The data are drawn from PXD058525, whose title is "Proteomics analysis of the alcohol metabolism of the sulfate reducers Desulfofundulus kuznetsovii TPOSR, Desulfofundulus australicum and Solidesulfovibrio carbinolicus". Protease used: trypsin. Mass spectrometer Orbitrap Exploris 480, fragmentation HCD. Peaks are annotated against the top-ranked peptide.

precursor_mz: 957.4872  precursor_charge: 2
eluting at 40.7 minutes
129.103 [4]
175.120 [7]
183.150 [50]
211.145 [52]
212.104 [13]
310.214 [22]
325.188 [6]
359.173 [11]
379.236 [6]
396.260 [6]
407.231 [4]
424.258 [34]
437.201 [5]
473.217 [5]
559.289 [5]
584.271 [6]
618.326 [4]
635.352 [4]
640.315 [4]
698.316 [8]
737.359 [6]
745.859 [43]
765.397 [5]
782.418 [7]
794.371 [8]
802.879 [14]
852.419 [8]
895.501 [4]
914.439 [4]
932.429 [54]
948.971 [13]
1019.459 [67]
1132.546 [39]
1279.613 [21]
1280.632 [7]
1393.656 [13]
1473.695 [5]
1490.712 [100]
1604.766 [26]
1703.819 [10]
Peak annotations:
ion	m/z
y1 +R	175.120
y3 +MM	437.201
y4 +F	584.271
y5 +N	698.316
y7 +PH	932.429
y8 +S	1019.459
y9 +I	1132.546
y10 +F	1279.613
y10^2	640.315
y11 +N	1393.656
y12 +P	1490.712
y12^2	745.859
y13 +N	1604.766
y13^2	802.879
y14 +V	1703.819
y14^2	852.419
b2 +PI	211.145
b3 +V	310.214
b4 +N	424.258
b6 +PN	635.352
b7 +F	782.418
b8 +I	895.501
y12-NH3	1473.695
y13-NH3^2	794.371
b4-NH3	407.231
b6-NH3	618.326
b7-NH3	765.397
a2	183.150
a4	396.260
precursor-NH3^2	948.971
internal NP	212.104
internal PNF	359.173
internal NPNF	473.217
internal PNFIS	559.289
Interpretation: PIVNPNFISPHNFMMR, 0.99
PTMs: none; Chemical formula: C87H132N24O21S2; Theoretical neutral mass: 1912.9440 Da; Error: +8.3 ppm; Bond coverage: 12 of 15; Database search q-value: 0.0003; Precursor neutral mass: 1912.960 Da; Residues the ladder does not order: P1-I2, P10-H11